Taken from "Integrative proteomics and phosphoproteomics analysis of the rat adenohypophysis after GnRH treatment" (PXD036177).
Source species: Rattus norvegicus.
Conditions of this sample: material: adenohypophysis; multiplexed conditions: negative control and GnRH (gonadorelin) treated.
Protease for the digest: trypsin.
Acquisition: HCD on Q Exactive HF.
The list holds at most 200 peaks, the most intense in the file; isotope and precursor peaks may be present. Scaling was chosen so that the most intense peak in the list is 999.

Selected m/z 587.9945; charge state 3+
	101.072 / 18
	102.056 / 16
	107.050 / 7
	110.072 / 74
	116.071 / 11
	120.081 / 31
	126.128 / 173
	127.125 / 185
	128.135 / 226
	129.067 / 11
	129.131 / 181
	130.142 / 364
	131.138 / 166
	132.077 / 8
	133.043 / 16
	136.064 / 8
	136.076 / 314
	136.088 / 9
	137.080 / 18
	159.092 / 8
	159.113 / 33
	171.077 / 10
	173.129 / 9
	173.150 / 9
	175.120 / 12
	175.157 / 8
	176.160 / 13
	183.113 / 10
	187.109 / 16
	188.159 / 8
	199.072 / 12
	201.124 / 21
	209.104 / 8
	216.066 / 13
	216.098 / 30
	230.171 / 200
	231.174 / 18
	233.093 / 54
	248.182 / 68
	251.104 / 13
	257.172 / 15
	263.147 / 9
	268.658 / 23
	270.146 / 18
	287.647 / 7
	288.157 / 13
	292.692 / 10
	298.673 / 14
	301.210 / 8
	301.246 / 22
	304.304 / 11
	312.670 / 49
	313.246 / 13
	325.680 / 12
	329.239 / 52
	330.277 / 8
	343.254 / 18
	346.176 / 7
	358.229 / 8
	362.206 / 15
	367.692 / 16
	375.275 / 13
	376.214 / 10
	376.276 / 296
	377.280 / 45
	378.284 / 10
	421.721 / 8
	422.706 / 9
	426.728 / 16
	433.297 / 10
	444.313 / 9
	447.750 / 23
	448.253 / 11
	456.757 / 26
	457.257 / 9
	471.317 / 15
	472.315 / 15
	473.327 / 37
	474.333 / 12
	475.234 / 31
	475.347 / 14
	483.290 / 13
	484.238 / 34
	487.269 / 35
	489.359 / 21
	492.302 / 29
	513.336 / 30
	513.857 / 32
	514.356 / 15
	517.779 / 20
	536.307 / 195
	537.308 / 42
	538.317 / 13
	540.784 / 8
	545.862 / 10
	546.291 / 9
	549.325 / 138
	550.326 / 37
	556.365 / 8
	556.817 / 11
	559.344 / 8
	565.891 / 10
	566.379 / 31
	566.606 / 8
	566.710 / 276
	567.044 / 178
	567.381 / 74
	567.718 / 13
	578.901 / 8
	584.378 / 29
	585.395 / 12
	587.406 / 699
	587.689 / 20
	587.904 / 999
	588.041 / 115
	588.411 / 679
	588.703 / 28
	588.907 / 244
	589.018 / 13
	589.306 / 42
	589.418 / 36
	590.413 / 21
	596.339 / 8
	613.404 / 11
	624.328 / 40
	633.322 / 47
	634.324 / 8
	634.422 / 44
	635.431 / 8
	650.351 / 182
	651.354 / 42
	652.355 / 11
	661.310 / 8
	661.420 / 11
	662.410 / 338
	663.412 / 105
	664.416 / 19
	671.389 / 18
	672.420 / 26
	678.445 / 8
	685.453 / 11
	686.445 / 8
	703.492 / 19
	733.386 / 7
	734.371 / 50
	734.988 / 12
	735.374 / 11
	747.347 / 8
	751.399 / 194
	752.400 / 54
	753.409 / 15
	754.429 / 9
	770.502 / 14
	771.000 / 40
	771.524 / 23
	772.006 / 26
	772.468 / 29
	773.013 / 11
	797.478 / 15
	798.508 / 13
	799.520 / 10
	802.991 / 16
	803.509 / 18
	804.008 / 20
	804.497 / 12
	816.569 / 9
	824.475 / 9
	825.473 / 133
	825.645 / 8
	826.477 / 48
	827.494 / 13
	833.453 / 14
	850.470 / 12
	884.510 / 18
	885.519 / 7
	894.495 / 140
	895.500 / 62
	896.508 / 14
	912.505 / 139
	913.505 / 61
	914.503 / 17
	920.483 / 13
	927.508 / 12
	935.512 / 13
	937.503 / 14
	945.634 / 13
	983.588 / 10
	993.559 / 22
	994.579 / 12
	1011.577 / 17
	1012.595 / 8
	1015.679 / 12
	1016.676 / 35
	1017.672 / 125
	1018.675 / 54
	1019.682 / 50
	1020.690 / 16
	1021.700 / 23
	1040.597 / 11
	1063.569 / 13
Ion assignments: 126.13 = tag reporter, 127.13 = tag reporter, 128.14 = tag reporter, 129.13 = tag reporter, 130.14 = tag reporter, 131.14 = tag reporter, 133.04 = imm C(cam), 136.08 = imm Y, 137.08 = imm Y iso1, 159.11 = internal-SV-CO, 173.13 = internal-VT-CO, 183.11 = internal-VT-H2O, 187.11 = internal-SV, 201.12 = internal-VT, 216.10 = internal-TN, 230.17 = whole tag, 231.17 = whole tag iso1, 233.09 = internal-YS-H2O, 251.10 = internal-YS, 268.66 = y2++, 270.15 = internal-SVT-H2O, 288.16 = internal-SVT, 301.25 = a1, 325.68 = y3++, 329.24 = b1, 367.69 = y4-NH3++, 376.28 = y1, 377.28 = y1 iso1, 378.28 = y1 iso2, 492.30 = b2, 536.31 = y2, 537.31 = y2 iso1, 549.33 = b3, 550.33 = b3 iso1, 633.32 = y3-NH3, 634.32 = y3-NH3 iso1, 650.35 = y3, 651.35 = y3 iso1, 652.36 = y3 iso2, 662.41 = b4, 663.41 = b4 iso1, 664.42 = b4 iso2, 733.39 = y4-H2O, 734.37 = y4-NH3, 735.37 = y4-NH3 iso1, 751.40 = y4, 752.40 = y4 iso1, 753.41 = y4 iso2, 797.48 = a5, 825.47 = b5, 826.48 = b5 iso1, 850.47 = y5, 884.51 = a6, 885.52 = a6 iso1, 894.50 = b6-H2O, 895.50 = b6-H2O iso1, 896.51 = b6-H2O iso2, 912.51 = b6, 913.51 = b6 iso1, 914.50 = b6 iso2, 937.50 = y6, 993.56 = b7-H2O, 1011.58 = b7
Putative peptide: [+229.1629]-VYGLYSVTNC[+57.0215]K[+229.1629]
Reliability: confident, 99%
PTMs: a TMT 6/10/11-plex tag on the N-terminus, carbamidomethylation on C10 and a TMT 6/10/11-plex tag on K11 | Cleavages seen: 10 of 10 | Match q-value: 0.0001